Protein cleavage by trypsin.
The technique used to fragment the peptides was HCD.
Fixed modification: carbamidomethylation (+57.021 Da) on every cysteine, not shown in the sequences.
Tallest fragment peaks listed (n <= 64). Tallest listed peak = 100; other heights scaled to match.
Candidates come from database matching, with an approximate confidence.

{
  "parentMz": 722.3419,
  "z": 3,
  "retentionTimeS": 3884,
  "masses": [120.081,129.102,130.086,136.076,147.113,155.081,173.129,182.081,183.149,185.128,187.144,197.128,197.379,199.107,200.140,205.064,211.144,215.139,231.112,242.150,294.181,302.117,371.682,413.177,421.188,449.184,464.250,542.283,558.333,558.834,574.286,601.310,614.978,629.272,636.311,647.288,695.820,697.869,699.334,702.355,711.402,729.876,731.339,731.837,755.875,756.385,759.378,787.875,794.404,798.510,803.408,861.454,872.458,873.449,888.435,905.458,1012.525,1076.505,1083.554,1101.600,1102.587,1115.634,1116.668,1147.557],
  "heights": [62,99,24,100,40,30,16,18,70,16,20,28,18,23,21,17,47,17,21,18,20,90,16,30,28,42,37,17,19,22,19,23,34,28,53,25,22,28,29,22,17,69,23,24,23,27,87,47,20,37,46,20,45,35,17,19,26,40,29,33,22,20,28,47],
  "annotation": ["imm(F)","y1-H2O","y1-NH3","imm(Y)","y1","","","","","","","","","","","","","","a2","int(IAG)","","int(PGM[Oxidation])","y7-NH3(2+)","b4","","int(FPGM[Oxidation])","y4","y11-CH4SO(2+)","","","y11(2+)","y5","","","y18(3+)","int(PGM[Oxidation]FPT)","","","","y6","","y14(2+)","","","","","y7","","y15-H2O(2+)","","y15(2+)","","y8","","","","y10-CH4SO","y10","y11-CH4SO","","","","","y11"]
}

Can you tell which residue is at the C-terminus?
K = lysine.

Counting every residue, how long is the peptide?
It contains 20 residues.

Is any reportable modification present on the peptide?
Yes, report cyclisation to pyroglutamate on the N-terminus, oxidation on M5 and oxidation on M12.

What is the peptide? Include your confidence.
[Gln->pyro-Glu]-QFPGM[Oxidation]FPTIAGM[Oxidation]IGTHGPYK
Est. probability: 99%
Competing matches: none